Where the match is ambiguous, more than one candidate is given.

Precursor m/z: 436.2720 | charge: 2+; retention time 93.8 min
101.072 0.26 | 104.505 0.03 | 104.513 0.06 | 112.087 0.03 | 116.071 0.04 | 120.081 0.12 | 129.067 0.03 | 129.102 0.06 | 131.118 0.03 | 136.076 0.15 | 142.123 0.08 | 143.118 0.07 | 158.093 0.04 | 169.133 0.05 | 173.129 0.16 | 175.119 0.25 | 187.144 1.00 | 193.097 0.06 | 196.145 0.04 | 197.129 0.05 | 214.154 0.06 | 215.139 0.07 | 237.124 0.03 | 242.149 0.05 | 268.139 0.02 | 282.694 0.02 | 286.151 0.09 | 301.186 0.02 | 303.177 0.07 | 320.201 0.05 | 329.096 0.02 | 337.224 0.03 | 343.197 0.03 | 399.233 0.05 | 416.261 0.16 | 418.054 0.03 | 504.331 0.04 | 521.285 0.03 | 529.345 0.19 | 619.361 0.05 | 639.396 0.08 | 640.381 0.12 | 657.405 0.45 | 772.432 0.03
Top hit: TIQILQR, 99%
Chemical formula: C38H70N12O11 | Intensity explained: 68% | Bonds covered: 5 of 6 | Protein: Chaperone protein ClpB (clpB, Q7WHB6) | Location: 189-195 | Taxon: Bordetella bronchiseptica | Precursor neutral mass: 870.529 Da | Order not fixed by the main ion series: T1-I2
Fragment matches: {"175.119": "y1", "303.177": "y2", "416.261": "y3", "529.345": "y4", "657.405": "y5", "215.139": "b2", "343.197": "b3", "158.093": "y1-17", "286.151": "y2-17", "399.233": "y3-17", "640.381": "y5-17", "197.129": "b2-18", "187.144": "a2", "214.154": "int. IQ-28", "242.149": "int. IQ", "101.072": "immonium Q", "112.087": "immonium R-17"}

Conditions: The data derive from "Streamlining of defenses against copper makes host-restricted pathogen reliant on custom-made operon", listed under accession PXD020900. The sample under study is from Bordetella bronchiseptica. The study examines how Bordetella species cope with copper excess. Bacteria grown in Stainer-Scholte medium with or without 2 mM CuSO4 were analysed by shotgun proteomics of soluble and insoluble fractions to find copper-induced proteins. Protease: trypsin. Acquired on Q Exactive.